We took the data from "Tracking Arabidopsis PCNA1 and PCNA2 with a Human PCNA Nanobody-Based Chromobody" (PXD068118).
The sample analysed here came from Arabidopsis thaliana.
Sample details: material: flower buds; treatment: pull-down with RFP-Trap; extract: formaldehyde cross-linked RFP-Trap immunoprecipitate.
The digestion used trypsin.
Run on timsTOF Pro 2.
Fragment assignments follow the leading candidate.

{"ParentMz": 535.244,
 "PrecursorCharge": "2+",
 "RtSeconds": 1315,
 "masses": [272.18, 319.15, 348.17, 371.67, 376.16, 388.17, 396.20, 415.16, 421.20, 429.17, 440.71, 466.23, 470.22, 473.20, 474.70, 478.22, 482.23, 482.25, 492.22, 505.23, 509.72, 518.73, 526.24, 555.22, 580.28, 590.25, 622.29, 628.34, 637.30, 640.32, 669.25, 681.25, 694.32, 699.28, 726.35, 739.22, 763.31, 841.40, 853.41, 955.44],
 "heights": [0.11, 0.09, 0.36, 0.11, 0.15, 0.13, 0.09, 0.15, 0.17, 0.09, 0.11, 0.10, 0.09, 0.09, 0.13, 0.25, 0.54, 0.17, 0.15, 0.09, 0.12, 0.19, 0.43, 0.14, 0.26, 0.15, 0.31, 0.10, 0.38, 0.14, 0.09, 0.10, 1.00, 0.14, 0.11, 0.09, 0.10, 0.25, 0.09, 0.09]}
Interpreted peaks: 376.16 = b5, 421.20 = y9++, 440.71 = y10-H2O++, 466.23 = y4, 478.22 = y11++, 526.24 = prec-H2O++, 580.28 = y6, 637.30 = y7, 694.32 = y8, 841.40 = y9, 955.44 = y11
Putative IDs: {"GGGGFGGGGFGSR": "99%"}
Modifications: none
Elemental formula: C45H64N16O15
Cleavages seen: 6 of 12
Source protein: Keratin, type II cytoskeletal 2 epidermal (KRT2, P35908)
Position in protein: 49-61
Precursor neutral mass: 1068.473 Da
Peptide ends: one end was not made by the enzyme